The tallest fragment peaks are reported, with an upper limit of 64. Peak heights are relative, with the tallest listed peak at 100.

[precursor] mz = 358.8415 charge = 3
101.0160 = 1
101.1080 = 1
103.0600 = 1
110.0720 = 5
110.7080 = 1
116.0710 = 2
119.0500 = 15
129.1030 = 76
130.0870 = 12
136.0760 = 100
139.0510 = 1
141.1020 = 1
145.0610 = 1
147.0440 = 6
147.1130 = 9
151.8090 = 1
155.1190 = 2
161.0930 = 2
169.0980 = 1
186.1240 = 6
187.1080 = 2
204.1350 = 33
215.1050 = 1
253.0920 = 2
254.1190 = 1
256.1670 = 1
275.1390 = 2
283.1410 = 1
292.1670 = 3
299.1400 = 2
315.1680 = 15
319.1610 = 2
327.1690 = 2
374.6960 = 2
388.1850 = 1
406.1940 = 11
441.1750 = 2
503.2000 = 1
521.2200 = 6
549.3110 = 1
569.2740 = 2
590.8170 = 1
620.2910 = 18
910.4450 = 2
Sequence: YYKVDSDGK
Assignment confidence: 99%
PTMs: none
Bond coverage: 7 of 8
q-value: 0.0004
Protein: Ubiquitin-ribosomal protein eS31 fusion protein (ubi::crp-6, P14799)
Order not fixed by the main ion series: none
Peak assignments:
m/z 101.1080: K immonium
m/z 129.1030: y1-H2O
m/z 130.0870: y1-NH3
m/z 136.0760: Y immonium
m/z 147.1130: y1
m/z 186.1240: y2-H2O
m/z 187.1080: y2-NH3
m/z 204.1350: y2
m/z 215.1050: int VD
m/z 292.1670: int YK
m/z 299.1400: a2
m/z 319.1610: y3
m/z 374.6960: y7²⁺
m/z 388.1850: y4-H2O
m/z 406.1940: y4
m/z 521.2200: y5
m/z 620.2910: y6

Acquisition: Organism: Neurospora crassa. Recorded for this sample: strain: FGSC 2489; genotype: wild type; medium: Vogel's salts, pre-grown on 2% sucrose; treatment: cellobiose; dose: 0.5%; time: 2 minute. Enzymatic digestion was performed using trypsin. Source instrument: Q Exactive.